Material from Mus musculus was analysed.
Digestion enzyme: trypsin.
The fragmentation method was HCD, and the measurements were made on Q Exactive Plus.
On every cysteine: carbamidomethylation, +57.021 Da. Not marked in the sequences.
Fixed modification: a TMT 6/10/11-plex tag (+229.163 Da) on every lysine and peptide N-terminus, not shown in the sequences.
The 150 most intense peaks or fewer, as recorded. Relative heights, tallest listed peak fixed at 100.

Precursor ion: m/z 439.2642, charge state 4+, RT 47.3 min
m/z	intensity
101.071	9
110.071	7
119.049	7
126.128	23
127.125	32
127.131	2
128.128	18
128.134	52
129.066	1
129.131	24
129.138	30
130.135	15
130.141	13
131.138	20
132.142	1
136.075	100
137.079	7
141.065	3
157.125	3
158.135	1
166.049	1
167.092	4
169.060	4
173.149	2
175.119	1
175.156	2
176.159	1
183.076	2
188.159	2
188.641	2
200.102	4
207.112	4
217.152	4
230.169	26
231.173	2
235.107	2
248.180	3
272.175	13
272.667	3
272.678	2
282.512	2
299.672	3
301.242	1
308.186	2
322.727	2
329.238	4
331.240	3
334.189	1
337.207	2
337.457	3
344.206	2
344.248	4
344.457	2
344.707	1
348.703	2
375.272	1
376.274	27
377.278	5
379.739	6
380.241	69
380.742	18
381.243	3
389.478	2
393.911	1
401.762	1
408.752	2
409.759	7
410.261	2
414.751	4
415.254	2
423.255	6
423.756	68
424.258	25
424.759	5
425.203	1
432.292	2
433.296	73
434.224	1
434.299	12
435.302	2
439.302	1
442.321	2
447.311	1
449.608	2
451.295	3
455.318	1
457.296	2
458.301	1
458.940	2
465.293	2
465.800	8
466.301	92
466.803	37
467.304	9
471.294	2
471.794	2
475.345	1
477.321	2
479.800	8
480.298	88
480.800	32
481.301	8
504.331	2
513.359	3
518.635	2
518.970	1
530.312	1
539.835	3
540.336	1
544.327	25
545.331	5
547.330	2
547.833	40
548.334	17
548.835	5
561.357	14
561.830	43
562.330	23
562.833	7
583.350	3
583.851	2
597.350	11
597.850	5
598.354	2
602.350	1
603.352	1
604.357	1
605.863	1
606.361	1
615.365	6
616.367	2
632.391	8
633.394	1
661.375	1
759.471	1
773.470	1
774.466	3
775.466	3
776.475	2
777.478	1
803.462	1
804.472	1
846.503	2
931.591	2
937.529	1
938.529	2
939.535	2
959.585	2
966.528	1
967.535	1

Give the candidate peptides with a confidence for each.
GKDSLYAQGK
Confidence: near certain, 99%

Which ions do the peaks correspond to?
136.075: imm(Y), 480.298: b5^2+, 433.296: y2, 380.241: b3^2+, 423.756: b4^2+, 128.134: reporter, 561.830: b6^2+, 480.800: b5^2+ iso1, 127.125: reporter, 129.138: reporter, 376.274: y1, 230.169: cleaved tag, 424.258: b4^2+ iso1, 544.327: y3-17, 129.131: reporter, 562.330: b6^2+ iso1, 126.128: reporter, 131.138: reporter, 380.742: b3^2+ iso1, 128.128: reporter, 130.135: reporter, 561.357: y3, 130.141: reporter, 434.299: y2 iso1, 597.350: b7^2+, 101.071: imm(Q), 632.391: y4, 481.301: b5^2+ iso2, 137.079: imm(Y) iso1, 562.833: b6^2+ iso2, 615.365: y4-17, 424.759: b4^2+ iso2, 545.331: y3-17 iso1, 597.850: b7^2+ iso1, 377.278: y1 iso1, 414.751: b4-18^2+, 207.112: int. YA-28, 217.152: y2^2+, 200.102: int. AQ, 272.667: y3-17^2+, 381.243: b3^2+ iso2, 231.173: cleaved tag iso1, 127.131: reporter, 415.254: b4-18^2+ iso1, 471.294: b5-18^2+, 322.727: b2^2+, 188.641: y1^2+, 616.367: y4-17 iso1, 846.503: b4, 235.107: int. YA, 931.591: a5, 959.585: b5, 471.794: b5-18^2+ iso1, 308.186: y4-17^2+, 435.302: y2 iso2, 598.354: b7^2+ iso2, 759.471: b3, 633.394: y4 iso1, 132.142: reporter iso1, 661.375: b8^2+